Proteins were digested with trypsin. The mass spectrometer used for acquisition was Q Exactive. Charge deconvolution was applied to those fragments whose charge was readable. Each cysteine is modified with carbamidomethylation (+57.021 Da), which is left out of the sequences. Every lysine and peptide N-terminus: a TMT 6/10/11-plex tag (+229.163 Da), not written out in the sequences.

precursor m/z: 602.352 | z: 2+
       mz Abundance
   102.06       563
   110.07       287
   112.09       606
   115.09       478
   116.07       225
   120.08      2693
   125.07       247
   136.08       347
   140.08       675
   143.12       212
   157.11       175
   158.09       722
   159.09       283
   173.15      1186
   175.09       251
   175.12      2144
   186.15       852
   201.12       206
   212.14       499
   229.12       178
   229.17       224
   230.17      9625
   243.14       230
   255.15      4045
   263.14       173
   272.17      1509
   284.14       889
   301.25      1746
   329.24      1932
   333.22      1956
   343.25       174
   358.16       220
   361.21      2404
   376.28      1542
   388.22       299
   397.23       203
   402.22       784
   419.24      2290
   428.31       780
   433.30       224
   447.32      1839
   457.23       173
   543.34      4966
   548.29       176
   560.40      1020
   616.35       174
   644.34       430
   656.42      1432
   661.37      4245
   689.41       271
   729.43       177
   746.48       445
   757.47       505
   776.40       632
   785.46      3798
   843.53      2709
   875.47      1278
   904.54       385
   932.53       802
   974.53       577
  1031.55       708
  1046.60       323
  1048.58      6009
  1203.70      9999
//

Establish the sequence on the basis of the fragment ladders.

Taking the precursor at m/z 602.352 with its charge of 2+, we get a neutral mass of 1202.689 Da.

y ions: C-terminus first, starting mass water plus a proton (19.018):
y1 175.12: +156.10 = R
y2 272.17: +97.05 = P
y3 419.24: +147.07 = F
y4 548.29: +129.05 = E
y5 661.37: +113.08 = L/I
y6 776.40: +115.03 = D
y7 875.47: +99.07 = V
Gap between the last y ion and the whole peptide (MH+): 328.23 = V with the terminal +229.16

b ions in order from the N-terminus, measured from a proton (1.007):
b1 329.24: +328.23 = V with the terminal +229.16
b2 428.31: +99.07 = V
b3 543.34: +115.03 = D
b4 656.42: +113.08 = L/I
b5 785.46: +129.04 = E
b6 932.53: +147.07 = F
Step from the final b ion to the whole peptide (MH+ - H2O): 253.16 = a gap, perhaps P + R

Peptide: VVDIEFPR | calculated mass: 1202.686 Da. The steps do not tell L from I, so the letters chosen there are not shown by the ladders.

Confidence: almost certain, 99%
Ions assigned: 102.06 (imm(E)), 112.09 (imm(R-NH3)), 120.08 (imm(F)), 157.11 (y1-H2O), 158.09 (y1-NH3), 175.12 (y1), 201.12 (internal DI-CO), 229.12 (internal DI), 230.17 (tag ion), 243.14 (internal IE), 255.15 (y2-NH3), 272.17 (y2), 301.25 (a1), 329.24 (b1), 358.16 (internal DIE), 402.22 (y3-NH3), 419.24 (y3), 428.31 (b2), 457.23 (internal VDIE), 543.34 (b3), 548.29 (y4), 644.34 (y5-NH3), 656.42 (b4), 661.37 (y5), 757.47 (a5), 776.40 (y6), 785.46 (b5), 875.47 (y7), 904.54 (a6), 932.53 (b6), 1203.70 (precursor)